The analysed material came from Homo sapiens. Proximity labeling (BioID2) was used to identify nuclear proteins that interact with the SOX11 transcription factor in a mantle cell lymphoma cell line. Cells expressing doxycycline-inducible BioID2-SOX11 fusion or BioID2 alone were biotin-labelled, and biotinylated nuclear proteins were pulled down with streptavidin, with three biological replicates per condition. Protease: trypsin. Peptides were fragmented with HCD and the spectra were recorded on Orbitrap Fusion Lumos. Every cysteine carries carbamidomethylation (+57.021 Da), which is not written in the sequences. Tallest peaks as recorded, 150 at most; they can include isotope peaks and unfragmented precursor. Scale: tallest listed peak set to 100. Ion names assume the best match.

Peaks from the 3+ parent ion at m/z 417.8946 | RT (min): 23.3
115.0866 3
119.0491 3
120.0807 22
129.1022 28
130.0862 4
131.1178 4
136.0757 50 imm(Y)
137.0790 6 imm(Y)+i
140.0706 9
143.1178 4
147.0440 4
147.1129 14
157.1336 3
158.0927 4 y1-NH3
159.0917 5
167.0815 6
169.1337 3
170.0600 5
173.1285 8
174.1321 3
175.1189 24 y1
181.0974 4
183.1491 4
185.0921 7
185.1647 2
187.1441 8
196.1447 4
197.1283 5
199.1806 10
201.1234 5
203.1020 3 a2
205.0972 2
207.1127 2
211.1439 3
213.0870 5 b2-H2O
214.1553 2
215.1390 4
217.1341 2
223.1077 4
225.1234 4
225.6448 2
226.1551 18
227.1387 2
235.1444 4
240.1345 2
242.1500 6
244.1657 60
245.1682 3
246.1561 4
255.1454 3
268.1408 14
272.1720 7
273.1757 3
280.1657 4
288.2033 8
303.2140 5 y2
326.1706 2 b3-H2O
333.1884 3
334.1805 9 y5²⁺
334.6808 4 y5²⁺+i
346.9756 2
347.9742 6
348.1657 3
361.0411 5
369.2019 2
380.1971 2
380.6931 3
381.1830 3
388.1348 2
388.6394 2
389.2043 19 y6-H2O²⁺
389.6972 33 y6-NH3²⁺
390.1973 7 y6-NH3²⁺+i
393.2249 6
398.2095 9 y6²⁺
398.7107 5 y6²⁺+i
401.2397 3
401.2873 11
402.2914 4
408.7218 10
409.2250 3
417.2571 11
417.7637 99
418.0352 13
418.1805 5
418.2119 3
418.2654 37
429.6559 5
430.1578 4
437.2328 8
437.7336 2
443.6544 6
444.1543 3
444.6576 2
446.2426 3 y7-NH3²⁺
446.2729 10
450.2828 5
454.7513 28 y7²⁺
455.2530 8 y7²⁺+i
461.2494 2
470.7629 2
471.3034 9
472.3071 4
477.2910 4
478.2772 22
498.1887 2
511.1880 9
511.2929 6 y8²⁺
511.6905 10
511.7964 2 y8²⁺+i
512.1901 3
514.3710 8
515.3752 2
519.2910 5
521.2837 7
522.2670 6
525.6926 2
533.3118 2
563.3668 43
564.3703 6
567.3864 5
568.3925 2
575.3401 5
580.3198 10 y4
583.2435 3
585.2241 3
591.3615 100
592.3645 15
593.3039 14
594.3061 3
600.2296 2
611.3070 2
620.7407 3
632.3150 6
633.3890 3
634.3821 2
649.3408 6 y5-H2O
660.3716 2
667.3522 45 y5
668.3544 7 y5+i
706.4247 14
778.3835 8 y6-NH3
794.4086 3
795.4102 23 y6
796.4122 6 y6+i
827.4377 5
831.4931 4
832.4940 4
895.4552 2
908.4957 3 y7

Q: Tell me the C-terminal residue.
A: Arginine, symbol R.

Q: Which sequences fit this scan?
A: {"ETLLQSYNKR": 0.99}

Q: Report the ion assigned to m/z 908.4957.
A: The annotation at m/z 908.4957 is y7, which stands for the last 7 residues (LQSYNKR), charge 1+.

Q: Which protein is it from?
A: Mediator of RNA polymerase II transcription subunit 22 (MED22, Q15528), residues 12 to 21.

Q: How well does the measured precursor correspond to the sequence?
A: Expected m/z 417.8946; deviation +0.1 ppm.